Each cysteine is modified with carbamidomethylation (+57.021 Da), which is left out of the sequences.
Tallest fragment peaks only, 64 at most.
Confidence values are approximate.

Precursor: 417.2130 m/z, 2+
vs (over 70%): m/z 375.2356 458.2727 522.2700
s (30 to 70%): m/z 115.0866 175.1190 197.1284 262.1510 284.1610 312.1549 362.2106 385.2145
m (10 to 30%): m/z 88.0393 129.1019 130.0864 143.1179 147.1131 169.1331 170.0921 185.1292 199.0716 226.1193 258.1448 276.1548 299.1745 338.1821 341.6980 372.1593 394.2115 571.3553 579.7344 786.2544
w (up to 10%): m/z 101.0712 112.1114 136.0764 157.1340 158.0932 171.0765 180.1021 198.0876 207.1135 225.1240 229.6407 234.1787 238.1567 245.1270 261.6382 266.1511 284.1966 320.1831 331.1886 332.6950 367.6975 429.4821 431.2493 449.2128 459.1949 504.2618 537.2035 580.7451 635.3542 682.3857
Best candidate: DT(-18.01)LM(+15.99)ISR (possible) / D(-18.01)TLM(+15.99)ISR (unlikely)
Localization is not certain.
Precursor neutral mass: 832.411 Da
Explained peaks, assuming the first: y(4)-CH4SO 458.2727, y(3) 375.2356, y(4) 522.2700, a(3) 284.1610, y(2) 262.1510, parent-CH4SO(2+) 385.2145, y(1) 175.1190, b(3) 312.1549, a(1) 88.0393, b(2) 199.0716, y(5)-CH4SO 571.3553, a(2) 171.0765, y(4)-CH4SO(2+) 229.6407, y(1)-NH3 158.0932, y(4)(2+) 261.6382, b(4) 459.1949, y(5) 635.3542, y(2)-NH3 245.1270, y(4)-H2O 504.2618

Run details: Proteins were proteolysed with trypsin. Run on Orbitrap Exploris 480, fragmented with HCD.